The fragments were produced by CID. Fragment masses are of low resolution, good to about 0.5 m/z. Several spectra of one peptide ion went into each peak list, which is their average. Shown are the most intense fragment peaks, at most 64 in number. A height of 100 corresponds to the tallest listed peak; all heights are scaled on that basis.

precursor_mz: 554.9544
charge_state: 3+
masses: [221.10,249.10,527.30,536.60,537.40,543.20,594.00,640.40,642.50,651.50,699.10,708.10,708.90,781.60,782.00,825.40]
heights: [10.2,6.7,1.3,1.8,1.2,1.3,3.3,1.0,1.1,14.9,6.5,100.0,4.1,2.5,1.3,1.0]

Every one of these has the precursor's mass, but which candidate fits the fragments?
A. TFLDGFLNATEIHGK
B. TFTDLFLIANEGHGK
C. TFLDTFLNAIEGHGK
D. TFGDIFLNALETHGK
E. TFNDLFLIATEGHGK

Result: C, TFLDTFLNAIEGHGK. How many b and y ions does each candidate match? 5 for A, 6 for B, 9 for C, 3 for D and 6 for E.

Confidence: 0.99
Interpreted peaks: a2 = 221.10 | b2 = 249.10 | y5 = 527.30 | y11++ = 594.00 | y12++ = 651.50 | y13-H2O++ = 699.10 | y13++ = 708.10 | y14++ = 781.60 | y8 = 825.40